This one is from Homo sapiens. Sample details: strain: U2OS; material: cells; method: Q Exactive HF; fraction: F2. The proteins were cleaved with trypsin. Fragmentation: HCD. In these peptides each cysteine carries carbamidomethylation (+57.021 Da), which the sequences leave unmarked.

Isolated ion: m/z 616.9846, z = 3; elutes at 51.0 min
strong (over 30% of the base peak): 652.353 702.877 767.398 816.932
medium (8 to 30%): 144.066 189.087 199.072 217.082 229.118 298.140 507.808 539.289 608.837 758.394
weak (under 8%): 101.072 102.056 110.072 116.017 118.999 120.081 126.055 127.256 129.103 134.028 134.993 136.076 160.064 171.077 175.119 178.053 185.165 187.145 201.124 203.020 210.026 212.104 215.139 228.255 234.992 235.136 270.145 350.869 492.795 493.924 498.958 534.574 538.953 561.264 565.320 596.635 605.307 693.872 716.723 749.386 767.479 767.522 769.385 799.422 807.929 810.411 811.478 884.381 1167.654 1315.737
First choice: DTVETSSDSVIAEIARR (99%)
Chemical formula: C75H129N23O31; Explained intensity: 79%; Neutral mass: 1847.932 Da; Order not shown by the fragments: D1-T2, S9-R16
Identified fragments: 102.056 imm E; 175.119 y1; 189.087 a2; 199.072 b2-18; 201.124 TV internal; 217.082 b2; 229.118 VE internal; 298.140 b3-18; 507.808 y9^2; 565.320 y10^2; 608.837 y11^2; 652.353 y12^2; 693.872 y13-18^2; 702.877 y13^2; 758.394 y14-18^2; 767.398 y14^2; 807.929 y15-18^2; 811.478 y7-17; 816.932 y15^2